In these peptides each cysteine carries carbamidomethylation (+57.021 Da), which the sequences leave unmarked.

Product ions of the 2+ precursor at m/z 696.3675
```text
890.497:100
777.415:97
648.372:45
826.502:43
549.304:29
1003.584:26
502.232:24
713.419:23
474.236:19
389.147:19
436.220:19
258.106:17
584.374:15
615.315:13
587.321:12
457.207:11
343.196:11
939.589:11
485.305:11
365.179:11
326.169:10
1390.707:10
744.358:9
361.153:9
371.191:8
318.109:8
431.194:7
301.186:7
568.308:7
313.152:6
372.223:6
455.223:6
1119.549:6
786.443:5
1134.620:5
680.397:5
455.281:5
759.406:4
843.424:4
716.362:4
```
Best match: AGEMLLEVLAM(+15.99)AK
Confidence in the match: confident
Monoisotopic mass: 1390.7200 Da
Intensity explained: 88%
Bonds covered: 8 of 12
Measured neutral mass: 1390.720 Da
Fragment matches:
y3 365.179
y4 436.220
y5 549.304
y6 648.372
y7 777.415
y8 890.497
y9 1003.584
y10 1134.620
b3 258.106
b4 389.147
b5 502.232
b6 615.315
b7 744.358
b8 843.424
y3-CH4SO 301.186
y4-CH4SO 372.223
y5-CH4SO 485.305
y6-CH4SO 584.374
y7-CH4SO 713.419
y7-H2O 759.406
y8-CH4SO 826.502
y9-CH4SO 939.589
a4 361.153
a5 474.236
a6 587.321
a7 716.362
GEM internal 318.109
GEML internal 431.194
LLEV internal 455.281

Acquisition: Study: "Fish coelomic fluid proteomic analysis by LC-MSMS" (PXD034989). Cleaved with trypsin. Instrument of acquisition: timsTOF Pro.